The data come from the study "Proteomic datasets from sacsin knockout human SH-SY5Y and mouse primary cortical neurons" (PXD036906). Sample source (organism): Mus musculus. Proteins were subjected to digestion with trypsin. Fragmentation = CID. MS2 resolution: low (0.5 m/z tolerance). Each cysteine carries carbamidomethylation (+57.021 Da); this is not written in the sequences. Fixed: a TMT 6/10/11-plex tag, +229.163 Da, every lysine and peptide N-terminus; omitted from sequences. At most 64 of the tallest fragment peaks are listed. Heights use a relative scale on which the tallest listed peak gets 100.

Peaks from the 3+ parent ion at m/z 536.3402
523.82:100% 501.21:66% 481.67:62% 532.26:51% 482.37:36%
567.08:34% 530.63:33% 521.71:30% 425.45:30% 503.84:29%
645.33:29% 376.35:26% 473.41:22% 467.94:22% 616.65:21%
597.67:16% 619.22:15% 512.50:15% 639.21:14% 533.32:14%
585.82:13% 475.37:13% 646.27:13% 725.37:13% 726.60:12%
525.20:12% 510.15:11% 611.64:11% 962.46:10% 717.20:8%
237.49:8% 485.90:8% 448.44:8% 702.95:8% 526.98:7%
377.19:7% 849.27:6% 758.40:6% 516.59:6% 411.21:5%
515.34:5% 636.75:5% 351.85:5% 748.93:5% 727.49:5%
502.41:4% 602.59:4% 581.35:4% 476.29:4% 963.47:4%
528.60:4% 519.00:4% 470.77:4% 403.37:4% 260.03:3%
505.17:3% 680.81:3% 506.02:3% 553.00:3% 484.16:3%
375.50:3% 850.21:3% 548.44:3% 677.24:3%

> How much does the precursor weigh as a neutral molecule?
Evaluating 3 × (m/z − 1.00728) gives 1605.999 Da.

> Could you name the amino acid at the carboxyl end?
The residue is lysine (K).

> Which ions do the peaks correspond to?
m/z 376.35: y1
m/z 475.37: y2
m/z 532.26: y3
m/z 645.33: y4
m/z 758.40: y5
m/z 503.84: y7++
m/z 611.64: y9++
m/z 425.45: b5++
m/z 962.46: b6
m/z 481.67: b6++
m/z 567.08: b8++
m/z 616.65: b9++
m/z 515.34: y3-NH3
m/z 530.63: precursor-H2O+++
m/z 377.19: y1 isotope
m/z 476.29: y2 isotope
m/z 533.32: y3 isotope
m/z 646.27: y4 isotope
m/z 963.47: b6 isotope

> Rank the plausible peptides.
RTNTFIIGVK
Reliability: 99%

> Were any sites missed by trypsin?
Yes: after R1 (1 in all).

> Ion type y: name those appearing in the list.
y1, y2, y3, y4, y5, y7 and y9.

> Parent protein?
Glutathione hydrolase 7 (Ggt7, Q99JP7), residues 640 to 649.